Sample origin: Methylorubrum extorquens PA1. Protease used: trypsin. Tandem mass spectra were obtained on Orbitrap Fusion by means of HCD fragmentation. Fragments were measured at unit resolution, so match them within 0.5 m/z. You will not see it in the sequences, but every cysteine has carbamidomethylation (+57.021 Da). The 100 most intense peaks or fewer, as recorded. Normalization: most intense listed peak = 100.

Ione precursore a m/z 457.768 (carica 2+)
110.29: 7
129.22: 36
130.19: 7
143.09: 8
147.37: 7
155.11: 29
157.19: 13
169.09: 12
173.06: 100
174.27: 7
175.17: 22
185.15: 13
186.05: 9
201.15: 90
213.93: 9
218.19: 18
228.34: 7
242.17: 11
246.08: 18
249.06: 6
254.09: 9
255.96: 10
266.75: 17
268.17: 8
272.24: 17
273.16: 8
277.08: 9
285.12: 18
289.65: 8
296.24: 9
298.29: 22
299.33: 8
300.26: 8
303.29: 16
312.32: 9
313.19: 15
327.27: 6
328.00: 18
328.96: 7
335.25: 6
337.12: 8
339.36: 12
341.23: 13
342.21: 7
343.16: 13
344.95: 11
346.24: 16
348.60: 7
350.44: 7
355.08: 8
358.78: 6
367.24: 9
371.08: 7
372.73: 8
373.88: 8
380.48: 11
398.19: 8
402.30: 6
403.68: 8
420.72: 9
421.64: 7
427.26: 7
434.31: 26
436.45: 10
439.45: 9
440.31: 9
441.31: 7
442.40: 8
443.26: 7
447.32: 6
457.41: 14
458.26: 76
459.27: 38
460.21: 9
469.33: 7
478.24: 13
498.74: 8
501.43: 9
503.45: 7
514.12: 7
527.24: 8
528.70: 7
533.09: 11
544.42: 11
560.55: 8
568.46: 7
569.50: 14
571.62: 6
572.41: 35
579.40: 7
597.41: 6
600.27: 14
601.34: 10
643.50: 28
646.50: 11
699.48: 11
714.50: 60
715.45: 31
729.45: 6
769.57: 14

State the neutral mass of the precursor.
913.521 Da [(m/z − 1.00728) × 2].

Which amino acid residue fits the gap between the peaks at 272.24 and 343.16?
With a residue mass of 71.04, alanine (A) matches the gap of 70.92.

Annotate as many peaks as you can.
y2 +AK: 218.19
y3 +Q: 346.24
y5 +IL: 572.41
y6 +A: 643.50
y7 +A: 714.50
b2 +AE: 201.15
b3 +A: 272.24
b4 +A: 343.16
y1-H2O: 129.22
b3-H2O: 254.09
a2: 173.06
y7 iso1: 715.45

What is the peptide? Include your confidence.
AEAAILQAK [99%]

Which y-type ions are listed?
y2, y3, y5, y6 and y7.

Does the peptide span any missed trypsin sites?
Missed cleavages: none.

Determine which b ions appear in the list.
b2, b3 and b4.

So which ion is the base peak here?
Identity of m/z 173.06: a2 - the first 2 residues (AE), charge 1+, minus CO.